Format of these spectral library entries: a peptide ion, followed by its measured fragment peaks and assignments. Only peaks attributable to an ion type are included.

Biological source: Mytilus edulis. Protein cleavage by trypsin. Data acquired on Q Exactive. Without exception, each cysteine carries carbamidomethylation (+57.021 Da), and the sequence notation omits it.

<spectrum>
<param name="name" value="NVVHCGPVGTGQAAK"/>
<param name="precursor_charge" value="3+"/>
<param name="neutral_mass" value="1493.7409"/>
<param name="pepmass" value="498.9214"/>
<m_z>110.071 129.102 130.086 147.113 186.123 214.118 218.149 237.135 289.186 397.167 474.267 575.313 632.335 667.297 731.401 885.485 1045.500</m_z>
<i>0.892 1.000 0.234 0.253 0.900 0.160 0.141 0.321 0.197 0.140 0.319 0.179 0.908 0.537 0.166 0.169 0.203</i>
<label>"H immonium" "y1-H2O" "y1-NH3" "y1" "a2" "b2" "y2" "internal-VH" "y3" "internal-VHC" "y5" "y6" "y7" "b6" "y8" "y10" "y11"</label>
</spectrum>
Confidence: 0.99

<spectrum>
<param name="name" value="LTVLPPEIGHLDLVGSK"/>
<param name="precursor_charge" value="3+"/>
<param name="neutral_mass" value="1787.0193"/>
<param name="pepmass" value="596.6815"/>
<m_z>129.102 130.086 147.112 173.128 187.144 197.128 201.123 215.139 227.103 291.167 296.197 324.155 390.233 618.344 632.849 681.375 681.876 731.422 925.503 1038.583 1264.674</m_z>
<i>0.284 0.087 0.207 0.182 0.255 0.420 0.212 0.266 0.181 0.260 0.491 0.090 0.164 0.185 0.379 0.928 1.000 0.084 0.281 0.096 0.321</i>
<label>"y1-H2O" "y1-NH3" "y1" "internal-TV-CO" "a2" "b2-H2O" "internal-TV" "b2" "internal-PE" "y3" "b3-H2O" "internal-PPE" "y4" "y6" "y12++" "y13++" "y13++ isotope" "y7" "y9" "y10" "y12"</label>
</spectrum>
Confidence: 0.99

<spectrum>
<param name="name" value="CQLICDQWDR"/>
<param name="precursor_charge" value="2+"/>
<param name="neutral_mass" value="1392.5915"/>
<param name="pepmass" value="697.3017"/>
<m_z>101.071 133.042 175.118 271.084 272.069 289.095 385.151 402.179 404.120 476.224 587.251 604.280 719.308 862.312 879.337 992.420 1105.503 1216.529</m_z>
<i>0.084 0.414 0.499 0.099 0.187 0.952 0.112 0.471 0.077 0.093 0.074 0.446 0.227 0.079 1.000 0.801 0.722 0.085</i>
<label>"Q immonium" "a1" "y1" "b2-H2O" "b2-NH3" "b2" "b3-NH3" "b3" "internal-CDQ" "y3" "y4-NH3" "y4" "y5" "y6-NH3" "y6" "y7" "y8" "y9-NH3"</label>
</spectrum>
Confidence: 0.99

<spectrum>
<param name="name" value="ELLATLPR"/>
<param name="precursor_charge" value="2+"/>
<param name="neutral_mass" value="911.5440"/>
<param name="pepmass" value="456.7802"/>
<m_z>70.066 84.045 86.097 102.055 175.119 215.139 225.123 243.133 255.145 272.171 338.207 385.255 486.302 539.327 557.340 670.421</m_z>
<i>0.101 0.101 1.000 0.056 0.085 0.308 0.059 0.083 0.101 0.107 0.038 0.054 0.229 0.047 0.320 0.200</i>
<label>"P immonium" "E-H2O immonium" "L/I immonium" "a1" "y1" "a2" "b2-H2O" "b2" "y2-NH3" "y2" "b3-H2O" "y3" "y4" "y5-H2O" "y5" "y6"</label>
</spectrum>
Confidence: 0.99

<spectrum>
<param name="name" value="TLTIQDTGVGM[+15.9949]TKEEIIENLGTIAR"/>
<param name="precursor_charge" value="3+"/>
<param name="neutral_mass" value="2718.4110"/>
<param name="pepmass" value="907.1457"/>
<m_z>187.143 244.092 298.175 316.186 411.258 517.308 630.395 744.433 873.476 974.012 986.564 1024.531 1025.029 1050.054 1050.552 1082.049 1099.644 1114.081 1137.567 1146.085 1221.137 1221.648 1228.682 1253.150 1357.728 1485.809 1586.861 1587.854</m_z>
<i>1.000 0.108 0.411 0.286 0.148 0.321 0.226 0.380 0.589 0.085 0.574 0.104 0.181 0.120 0.208 0.178 0.271 0.128 0.227 0.093 0.091 0.225 0.264 0.116 0.383 0.165 0.148 0.162</i>
<label>"a2" "internal-QD" "b3-H2O" "b3" "b4-H2O" "y5" "y6" "y7" "y8" "y18++" "y9" "y19++" "y19++ isotope" "y20-CH4SO++" "y20-CH4SO++ isotope" "y20++" "y10" "y21-CH4SO++" "y21-NH3++" "y21++" "y23-CH4SO++" "y23-CH4SO++ isotope" "y11" "y23++" "y12" "y13" "y14" "y14 isotope"</label>
</spectrum>
Confidence: 0.99